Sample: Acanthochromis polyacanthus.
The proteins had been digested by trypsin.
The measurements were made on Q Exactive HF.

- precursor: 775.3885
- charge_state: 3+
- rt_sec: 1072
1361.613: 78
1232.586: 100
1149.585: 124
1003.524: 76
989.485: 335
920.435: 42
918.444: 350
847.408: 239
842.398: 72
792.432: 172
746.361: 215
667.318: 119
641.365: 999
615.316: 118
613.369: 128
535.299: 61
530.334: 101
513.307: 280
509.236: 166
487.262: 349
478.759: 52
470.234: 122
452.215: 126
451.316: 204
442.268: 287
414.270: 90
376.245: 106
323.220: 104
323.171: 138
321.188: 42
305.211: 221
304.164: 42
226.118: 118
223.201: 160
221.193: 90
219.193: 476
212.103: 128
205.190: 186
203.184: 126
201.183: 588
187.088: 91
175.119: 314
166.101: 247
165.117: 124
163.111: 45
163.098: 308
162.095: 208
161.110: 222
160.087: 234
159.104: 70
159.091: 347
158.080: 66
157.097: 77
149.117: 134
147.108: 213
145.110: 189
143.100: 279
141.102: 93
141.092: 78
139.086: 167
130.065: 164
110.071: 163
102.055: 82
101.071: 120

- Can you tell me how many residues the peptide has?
  Its length is 18 residues.

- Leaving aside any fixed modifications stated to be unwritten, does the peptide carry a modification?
  Yes. Present: an iTRAQ 8-plex tag on the N-terminus.

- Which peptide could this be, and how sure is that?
  [+304.2054]-HAQPPQEGWAATMQPNTR
ID confidence: 99%
Other possibilities: none found

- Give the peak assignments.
  immonium Q (101.071), immonium E (102.055), immonium H (110.071), immonium W (159.091), y1 (175.119), int PN (212.103), int QP (226.118), tag ion (305.211), b3²⁺ (321.188), int QPP (323.171), a1 (414.270), b1 (442.268), int PPQE (452.215), y4-NH3 (470.234), y4 (487.262), int PPQEG (509.236), b2 (513.307), a3 (613.369), y5 (615.316), b3 (641.365), y6 (746.361), y15²⁺ (842.398), y7 (847.408), y8 (918.444), y9 (989.485), b8 (1149.585), y11 (1232.586), y12 (1361.613)